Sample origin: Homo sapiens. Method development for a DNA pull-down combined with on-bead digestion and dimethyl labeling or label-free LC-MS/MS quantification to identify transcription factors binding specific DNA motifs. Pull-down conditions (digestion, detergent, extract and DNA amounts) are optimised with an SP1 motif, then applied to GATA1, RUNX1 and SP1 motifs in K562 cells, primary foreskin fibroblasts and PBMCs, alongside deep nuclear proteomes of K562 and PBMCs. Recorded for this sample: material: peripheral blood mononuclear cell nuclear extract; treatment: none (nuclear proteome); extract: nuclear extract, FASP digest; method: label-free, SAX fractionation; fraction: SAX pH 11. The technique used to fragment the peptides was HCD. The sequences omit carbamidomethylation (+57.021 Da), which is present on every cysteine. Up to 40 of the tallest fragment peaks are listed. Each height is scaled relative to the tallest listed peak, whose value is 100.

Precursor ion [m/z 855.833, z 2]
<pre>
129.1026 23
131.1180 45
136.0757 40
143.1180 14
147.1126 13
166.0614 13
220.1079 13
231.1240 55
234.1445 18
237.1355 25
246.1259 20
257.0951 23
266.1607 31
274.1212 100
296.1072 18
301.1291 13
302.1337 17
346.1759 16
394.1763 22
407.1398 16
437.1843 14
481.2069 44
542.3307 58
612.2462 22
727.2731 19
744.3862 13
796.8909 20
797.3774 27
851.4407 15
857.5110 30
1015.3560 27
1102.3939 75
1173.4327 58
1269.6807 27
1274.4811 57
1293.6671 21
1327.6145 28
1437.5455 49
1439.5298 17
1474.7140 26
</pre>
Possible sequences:
- LCYTASCQDMSCSK 0.99
Chemical formula: C66H107N19O26S4
Theoretical neutral mass: 1709.6517 Da
Protein match: P-selectin (SELP, P16109)
Position in protein: 157-170
Taxon: Homo sapiens
Measured neutral mass: 1709.651 Da
Labelled peaks: 129.1026 y1-H2O, 136.0757 immonium Y, 147.1126 y1, 234.1445 y2, 246.1259 a2, 274.1212 b2, 394.1763 y3, 437.1843 b3, 481.2069 y4, 612.2462 y5, 727.2731 y6, 1015.3560 y8, 1102.3939 y9, 1173.4327 y10, 1274.4811 y11, 1437.5455 y12